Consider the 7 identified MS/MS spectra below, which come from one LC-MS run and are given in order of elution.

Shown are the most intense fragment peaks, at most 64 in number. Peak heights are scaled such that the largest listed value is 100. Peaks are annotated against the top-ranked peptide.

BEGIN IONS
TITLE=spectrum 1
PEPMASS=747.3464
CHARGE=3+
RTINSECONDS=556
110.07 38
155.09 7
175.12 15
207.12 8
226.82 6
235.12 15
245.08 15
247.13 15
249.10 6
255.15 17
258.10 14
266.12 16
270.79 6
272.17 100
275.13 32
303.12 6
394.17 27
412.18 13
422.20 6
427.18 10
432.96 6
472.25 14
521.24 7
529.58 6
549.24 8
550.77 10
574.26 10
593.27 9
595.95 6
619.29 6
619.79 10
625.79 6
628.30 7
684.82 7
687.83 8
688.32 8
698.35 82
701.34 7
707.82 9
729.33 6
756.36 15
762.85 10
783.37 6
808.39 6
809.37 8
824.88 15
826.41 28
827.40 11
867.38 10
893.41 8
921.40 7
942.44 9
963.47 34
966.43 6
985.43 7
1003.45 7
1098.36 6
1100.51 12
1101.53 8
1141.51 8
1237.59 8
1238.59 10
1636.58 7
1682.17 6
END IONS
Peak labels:
* 175.12 = y(1) +R
* 272.17 = y(2) +P
* 472.25 = y(4) +AE
* 698.35 = y(6) +PE
* 826.41 = y(7) +Q
* 963.47 = y(8) +H
* 1100.51 = y(9) +H
* 550.77 = y(9) 2+
* 1237.59 = y(10) +H
* 619.29 = y(10) 2+
* 687.83 = y(11) 2+ +H
* 756.36 = y(12) 2+ +H
* 824.88 = y(13) 2+ +H
* 893.41 = y(14) 2+ +H
* 628.30 = y(15) 3+ +P
* 245.08 = b(2) +ED
* 729.33 = b(6)
* 1003.45 = b(8) +HH
* 707.82 = b(11) 2+ +HHH
* 255.15 = y(2)-NH3
* 808.39 = y(7)-H2O
* 809.37 = y(7)-NH3
* 574.26 = b(5)-H2O
* 985.43 = b(8)-H2O
* 762.85 = b(12)-H2O 2+
* 207.12 = internal-PH-CO
* 235.12 = internal-PH
* 247.13 = internal-HH-CO
* 266.12 = internal-HQ
* 275.13 = internal-HH
* 412.18 = internal-HHH
* 427.18 = internal-PEAE
* 549.24 = internal-HHHH
* 110.07 = immonium H
* 619.79 = y(10) 2+ M+1
* 1238.59 = y(10) M+1
Sequences that fit:
#1 EDLPHHHHHHHQPEAEPR - very strong

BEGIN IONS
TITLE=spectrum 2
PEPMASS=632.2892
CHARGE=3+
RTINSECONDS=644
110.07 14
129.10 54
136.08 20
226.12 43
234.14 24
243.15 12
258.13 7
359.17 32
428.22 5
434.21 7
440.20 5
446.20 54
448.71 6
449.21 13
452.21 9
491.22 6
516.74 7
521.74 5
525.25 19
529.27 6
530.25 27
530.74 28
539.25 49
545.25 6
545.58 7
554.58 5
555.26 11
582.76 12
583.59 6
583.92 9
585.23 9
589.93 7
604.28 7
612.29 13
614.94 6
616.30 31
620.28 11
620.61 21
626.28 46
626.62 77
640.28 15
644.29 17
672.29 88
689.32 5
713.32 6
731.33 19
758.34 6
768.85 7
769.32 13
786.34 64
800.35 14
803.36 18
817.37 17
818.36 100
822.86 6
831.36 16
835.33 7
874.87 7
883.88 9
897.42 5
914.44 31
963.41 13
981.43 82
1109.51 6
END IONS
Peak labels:
* 234.14 = y(2) +SK
* 428.22 = y(4) +GH
* 529.27 = y(5) +T
* 616.30 = y(6) +S
* 731.33 = y(7) +D
* 818.36 = y(8) +S
* 981.43 = y(9) +Y
* 491.22 = y(9) 2+
* 1109.51 = y(10) +K
* 555.26 = y(10) 2+
* 612.29 = y(11) 2+ +N
* 768.85 = y(14) 2+ +SPE
* 359.17 = b(3) +RSD
* 446.20 = b(4) +S
* 672.29 = b(6) +PE
* 786.34 = b(7) +N
* 914.44 = b(8) +K
* 539.25 = b(9) 2+ +Y
* 582.76 = b(10) 2+ +S
* 640.28 = b(11) 2+ +D
* 831.36 = b(15) 2+
* 874.87 = b(16) 2+ +S
* 129.10 = y(1)-H2O
* 713.32 = y(7)-H2O
* 800.35 = y(8)-H2O
* 963.41 = y(9)-H2O
* 817.37 = y(15)-H2O 2+
* 769.32 = b(7)-NH3
* 448.71 = b(8)-H2O 2+
* 449.21 = b(8)-NH3 2+
* 530.25 = b(9)-H2O 2+
* 530.74 = b(9)-NH3 2+
* 644.29 = a(6)
* 758.34 = a(7)
* 626.28 = p-H2O 3+
* 626.62 = p-NH3 3+
* 243.15 = internal-NK
* 110.07 = immonium H
* 136.08 = immonium Y
Sequences that fit:
#1 RSDSPENKYSDSTGHSK - very strong

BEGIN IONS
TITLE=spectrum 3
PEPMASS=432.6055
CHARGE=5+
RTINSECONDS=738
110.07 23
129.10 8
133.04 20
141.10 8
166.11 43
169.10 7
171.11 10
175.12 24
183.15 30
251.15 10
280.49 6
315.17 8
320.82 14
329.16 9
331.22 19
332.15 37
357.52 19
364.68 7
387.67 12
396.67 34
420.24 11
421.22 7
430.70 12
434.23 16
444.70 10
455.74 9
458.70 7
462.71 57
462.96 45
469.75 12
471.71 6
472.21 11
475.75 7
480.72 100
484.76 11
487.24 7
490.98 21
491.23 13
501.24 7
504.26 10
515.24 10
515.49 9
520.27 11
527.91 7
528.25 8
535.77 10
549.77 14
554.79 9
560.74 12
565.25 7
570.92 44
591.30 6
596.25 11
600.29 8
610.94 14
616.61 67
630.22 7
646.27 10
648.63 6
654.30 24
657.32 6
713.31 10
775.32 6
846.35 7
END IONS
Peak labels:
* 175.12 = y(1) +R
* 331.22 = y(2) +R
* 166.11 = y(2) 2+
* 332.15 = y(5) 2+ +GC[+57.0215]D
* 396.67 = y(6) 2+ +E
* 480.72 = y(8) 2+ +PA
* 320.82 = y(8) 3+
* 560.74 = y(9) 2+ +C[+57.0215]
* 596.25 = y(10) 2+ +A
* 713.31 = y(12) 2+ +PH
* 527.91 = y(13) 3+ +R
* 570.92 = y(14) 3+ +E
* 616.61 = y(15) 3+ +H
* 654.30 = y(16) 3+ +L
* 484.76 = b(8) 2+
* 600.29 = b(10) 2+ +AC[+57.0215]
* 646.27 = y(5)-NH3
* 775.32 = y(6)-NH3
* 387.67 = y(6)-H2O 2+
* 846.35 = y(7)-NH3
* 471.71 = y(8)-H2O 2+
* 472.21 = y(8)-NH3 2+
* 475.75 = b(8)-H2O 2+
* 171.11 = a(2)
* 141.10 = internal-PA-CO
* 169.10 = internal-PA
* 251.15 = internal-LH
* 630.22 = internal-PAEGC[+57.0215]D
* 110.07 = immonium H
* 133.04 = immonium C(cam)
* 528.25 = y(13) 3+ M+1
Sequences that fit:
#1 TPLHERPHAC[+57.0215]PAEGC[+57.0215]DRR - very strong

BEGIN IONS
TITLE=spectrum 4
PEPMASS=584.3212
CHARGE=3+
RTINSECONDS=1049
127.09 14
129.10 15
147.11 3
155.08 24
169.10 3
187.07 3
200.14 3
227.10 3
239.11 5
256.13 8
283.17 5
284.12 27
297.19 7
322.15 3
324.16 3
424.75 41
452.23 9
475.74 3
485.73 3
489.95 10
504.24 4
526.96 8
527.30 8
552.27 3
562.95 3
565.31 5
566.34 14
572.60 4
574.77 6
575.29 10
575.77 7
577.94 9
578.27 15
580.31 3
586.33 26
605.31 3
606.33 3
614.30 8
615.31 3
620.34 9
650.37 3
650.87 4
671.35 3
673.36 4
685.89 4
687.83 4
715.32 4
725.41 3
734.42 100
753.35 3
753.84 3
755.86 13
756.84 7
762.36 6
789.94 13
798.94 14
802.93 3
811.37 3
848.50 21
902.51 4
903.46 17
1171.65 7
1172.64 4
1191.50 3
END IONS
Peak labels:
* 147.11 = y(1) +K
* 566.34 = y(6)
* 848.50 = y(9) +PGK
* 424.75 = y(9) 2+
* 1171.65 = y(12) +PPE
* 586.33 = y(12) 2+
* 650.37 = y(13) 2+ +K
* 685.89 = y(14) 2+ +A
* 734.42 = y(15) 2+ +P
* 489.95 = y(15) 3+
* 798.94 = y(16) 2+ +E
* 565.31 = y(17) 3+ +P
* 155.08 = b(2) +GP
* 284.12 = b(3) +E
* 580.31 = b(6) +PAK
* 903.46 = b(9) +PPE
* 452.23 = b(9) 2+
* 802.93 = b(17) 2+
* 129.10 = y(1)-H2O
* 200.14 = y(2)-H2O
* 297.19 = y(3)-H2O
* 725.41 = y(15)-H2O 2+
* 789.94 = y(16)-H2O 2+
* 127.09 = a(2)
* 256.13 = a(3)
* 169.10 = internal-PA
* 227.10 = internal-PE
* 283.17 = internal-PGK
* 324.16 = internal-PEP
* 606.33 = internal-PPEPGK
* 620.34 = internal-PEPAKP
* 650.87 = y(13) 2+ M+1
Sequences that fit:
#1 GPEPAKPPEPGKPPGPAK - strong

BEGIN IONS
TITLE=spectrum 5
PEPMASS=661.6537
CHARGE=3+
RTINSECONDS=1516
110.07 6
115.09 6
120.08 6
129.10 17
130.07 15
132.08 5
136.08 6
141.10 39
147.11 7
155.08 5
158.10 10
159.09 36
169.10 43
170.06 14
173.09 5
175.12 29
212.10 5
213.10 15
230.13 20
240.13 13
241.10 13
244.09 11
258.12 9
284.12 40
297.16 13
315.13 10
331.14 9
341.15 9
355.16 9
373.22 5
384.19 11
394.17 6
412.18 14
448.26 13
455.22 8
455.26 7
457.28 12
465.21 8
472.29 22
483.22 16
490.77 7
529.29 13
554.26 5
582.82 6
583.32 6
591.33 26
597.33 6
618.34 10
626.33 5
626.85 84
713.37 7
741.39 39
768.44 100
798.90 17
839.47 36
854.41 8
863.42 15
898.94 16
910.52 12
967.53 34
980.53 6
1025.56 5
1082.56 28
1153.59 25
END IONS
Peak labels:
* 175.12 = y(1) +R
* 529.29 = y(4) +PWA
* 591.33 = y(10) 2+
* 626.85 = y(11) 2+ +A
* 741.39 = y(14) 2+ +GGD
* 798.90 = y(15) 2+ +D
* 863.42 = y(16) 2+ +E
* 898.94 = y(17) 2+ +A
* 258.12 = b(2) +WA
* 980.53 = y(8)-NH3
* 490.77 = y(8)-NH3 2+
* 582.82 = y(10)-NH3 2+
* 618.34 = y(11)-NH3 2+
* 854.41 = y(16)-H2O 2+
* 230.13 = a(2)
* 244.09 = internal-GDA
* 284.12 = internal-DAP
* 341.15 = internal-GDAP
* 159.09 = immonium W
* 583.32 = y(10)-NH3 2+ M+1
Sequences that fit:
#1 WAEDGGDAPSPSKRPWAR - strong

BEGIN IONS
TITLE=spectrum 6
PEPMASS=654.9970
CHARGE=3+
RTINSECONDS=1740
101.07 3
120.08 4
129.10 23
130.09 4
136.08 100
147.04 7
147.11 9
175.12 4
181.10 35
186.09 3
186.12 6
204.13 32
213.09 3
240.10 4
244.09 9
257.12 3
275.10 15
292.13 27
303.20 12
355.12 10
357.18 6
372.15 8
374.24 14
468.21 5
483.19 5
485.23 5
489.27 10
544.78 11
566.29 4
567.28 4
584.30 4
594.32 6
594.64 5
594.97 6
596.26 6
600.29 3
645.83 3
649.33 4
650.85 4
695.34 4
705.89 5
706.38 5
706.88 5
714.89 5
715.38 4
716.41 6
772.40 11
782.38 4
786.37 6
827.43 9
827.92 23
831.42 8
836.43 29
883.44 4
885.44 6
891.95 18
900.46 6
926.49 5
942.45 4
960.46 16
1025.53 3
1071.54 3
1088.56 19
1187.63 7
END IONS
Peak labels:
* 147.11 = y(1) +K
* 204.13 = y(2) +G
* 303.20 = y(3) +V
* 374.24 = y(4) +A
* 489.27 = y(5) +D
* 831.42 = y(8) +DNI
* 960.46 = y(9) +E
* 1088.56 = y(10) +K
* 544.78 = y(10) 2+
* 1187.63 = y(11) +V
* 594.32 = y(11) 2+
* 650.85 = y(12) 2+ +L
* 714.89 = y(13) 2+ +Q
* 772.40 = y(14) 2+ +D
* 836.43 = y(15) 2+ +Q
* 900.46 = y(16) 2+ +Q
* 292.13 = b(2) +YQ
* 129.10 = y(1)-H2O
* 130.09 = y(1)-NH3
* 186.12 = y(2)-H2O
* 942.45 = y(9)-H2O
* 1071.54 = y(10)-NH3
* 705.89 = y(13)-H2O 2+
* 706.38 = y(13)-NH3 2+
* 827.43 = y(15)-H2O 2+
* 827.92 = y(15)-NH3 2+
* 891.95 = y(16)-NH3 2+
* 275.10 = b(2)-NH3
* 786.37 = b(13)-H2O 2+
* 649.33 = p-NH3 3+
* 244.09 = internal-QD
* 257.12 = internal-QQ
* 357.18 = internal-DQL
* 372.15 = internal-QQD
* 485.23 = internal-QDQL
* 101.07 = immonium Q
* 136.08 = immonium Y
Sequences that fit:
#1 YQQDQLVKEDNIDAVGK - very strong

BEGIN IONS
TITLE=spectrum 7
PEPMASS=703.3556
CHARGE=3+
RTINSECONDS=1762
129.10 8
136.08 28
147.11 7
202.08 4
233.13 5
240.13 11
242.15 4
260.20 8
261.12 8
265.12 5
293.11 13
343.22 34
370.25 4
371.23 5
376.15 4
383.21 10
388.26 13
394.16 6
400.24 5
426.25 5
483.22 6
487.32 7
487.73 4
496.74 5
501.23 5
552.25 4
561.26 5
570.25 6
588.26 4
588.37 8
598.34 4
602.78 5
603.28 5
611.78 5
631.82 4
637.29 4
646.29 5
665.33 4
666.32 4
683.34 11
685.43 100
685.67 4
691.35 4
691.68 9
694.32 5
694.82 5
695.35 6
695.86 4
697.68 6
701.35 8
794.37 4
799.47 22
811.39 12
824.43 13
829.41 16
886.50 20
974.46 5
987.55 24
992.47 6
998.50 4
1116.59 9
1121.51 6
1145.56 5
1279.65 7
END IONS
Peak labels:
* 147.11 = y(1) +K
* 260.20 = y(2) +L
* 388.26 = y(3) +Q
* 487.32 = y(4) +V
* 588.37 = y(5) +T
* 685.43 = y(6) +P
* 343.22 = y(6) 2+
* 799.47 = y(7) +N
* 400.24 = y(7) 2+
* 886.50 = y(8) +S
* 987.55 = y(9) +T
* 1116.59 = y(10) +E
* 1279.65 = y(11) +Y
* 501.23 = b(4)
* 588.26 = b(5) +S
* 701.35 = b(6) +L
* 829.41 = b(7) +Q
* 992.47 = b(8) +Y
* 496.74 = b(8) 2+
* 1121.51 = b(9) +E
* 561.26 = b(9) 2+
* 611.78 = b(10) 2+ +T
* 129.10 = y(1)-H2O
* 370.25 = y(3)-H2O
* 371.23 = y(3)-NH3
* 631.82 = y(11)-NH3 2+
* 695.35 = y(12)-H2O 2+
* 240.13 = b(2)-H2O
* 483.22 = b(4)-H2O
* 570.25 = b(5)-H2O
* 683.34 = b(6)-H2O
* 811.39 = b(7)-H2O
* 974.46 = b(8)-H2O
* 487.73 = b(8)-H2O 2+
* 602.78 = b(10)-H2O 2+
* 646.29 = b(11)-H2O 2+
* 697.68 = p-NH3 3+
* 202.08 = internal-SN
* 242.15 = internal-LQ
* 265.12 = internal-YE-CO
* 293.11 = internal-YE
* 376.15 = internal-YET-H2O
* 394.16 = internal-YET
* 136.08 = immonium Y
* 603.28 = b(10)-H2O 2+ M+1
Sequences that fit:
#1 EKNESLQYETSNPTVQLK - very strong

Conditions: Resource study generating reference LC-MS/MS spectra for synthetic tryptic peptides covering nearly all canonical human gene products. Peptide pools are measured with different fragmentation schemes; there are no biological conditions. Conditions of this sample: run type: standard. Fragmentation technique: HCD. Sample: chemically synthesised peptides.